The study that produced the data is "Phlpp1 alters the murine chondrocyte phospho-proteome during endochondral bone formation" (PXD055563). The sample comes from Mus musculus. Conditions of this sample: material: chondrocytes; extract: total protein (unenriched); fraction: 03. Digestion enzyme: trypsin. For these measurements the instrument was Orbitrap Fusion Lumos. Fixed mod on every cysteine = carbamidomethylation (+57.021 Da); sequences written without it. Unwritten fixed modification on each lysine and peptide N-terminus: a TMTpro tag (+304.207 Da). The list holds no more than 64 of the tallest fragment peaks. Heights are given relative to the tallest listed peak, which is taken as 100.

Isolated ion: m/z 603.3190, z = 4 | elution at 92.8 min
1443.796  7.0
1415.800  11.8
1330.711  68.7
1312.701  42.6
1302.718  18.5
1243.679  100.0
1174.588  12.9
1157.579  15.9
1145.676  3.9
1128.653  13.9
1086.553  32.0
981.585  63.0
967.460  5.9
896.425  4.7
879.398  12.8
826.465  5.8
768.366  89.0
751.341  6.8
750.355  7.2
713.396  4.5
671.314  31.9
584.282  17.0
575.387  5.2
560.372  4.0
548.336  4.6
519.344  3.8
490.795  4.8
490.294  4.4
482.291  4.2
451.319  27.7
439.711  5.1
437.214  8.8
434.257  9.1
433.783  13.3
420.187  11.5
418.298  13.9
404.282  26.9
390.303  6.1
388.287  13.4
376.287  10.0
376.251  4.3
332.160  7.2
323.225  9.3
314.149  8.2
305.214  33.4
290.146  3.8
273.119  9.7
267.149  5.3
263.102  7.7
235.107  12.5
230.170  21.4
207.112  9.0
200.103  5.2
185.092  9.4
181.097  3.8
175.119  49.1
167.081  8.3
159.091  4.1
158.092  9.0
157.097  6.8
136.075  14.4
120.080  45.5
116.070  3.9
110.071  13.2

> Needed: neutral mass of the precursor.
With 1.00728 as the proton mass, (m/z − 1.00728) × 4 = 2409.247 Da.

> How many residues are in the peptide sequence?
15 residues.

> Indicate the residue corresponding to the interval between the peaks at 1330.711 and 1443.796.
The gap comes to 113.085. The residue that fits is leucine or isoleucine (L/I), residue mass 113.084.

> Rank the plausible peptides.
{"EKDFDSLAQPSFFDR": 0.99}

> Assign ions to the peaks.
175.119 is y1 +R, 290.146 is y2 +D, 437.214 is y3 +F, 584.282 is y4 +F, 671.314 is y5 +S, 768.366 is y6 +P, 896.425 is y7 +Q, 967.460 is y8 +A, 434.257 is b1 +E, 433.783 is b2++ +K, 981.585 is b3 +D, 1128.653 is b4 +F, 1243.679 is b5 +D, 1330.711 is b6 +S, 1443.796 is b7 +L, 158.092 is y1-NH3, 273.119 is y2-NH3, 420.187 is y3-NH3, 750.355 is y6-H2O, 751.341 is y6-NH3, 879.398 is y7-NH3, 439.711 is y7-H2O++, 482.291 is b3-H2O++, 1312.701 is b6-H2O, 713.396 is b7-H2O++, 1302.718 is a6, 1415.800 is a7, 157.097 is internal PS-CO, 167.081 is internal PS-H2O, 185.092 is internal PS, 200.103 is internal AQ, 207.112 is internal SF-CO, 235.107 is internal SF, 263.102 is internal DF, 314.149 is internal PSF-H2O, 332.160 is internal PSF, 548.336 is internal KD, 120.080 is imm F, 305.214 is tag ion

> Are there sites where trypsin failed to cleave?
Cleavage was missed after K2, for a total of 1.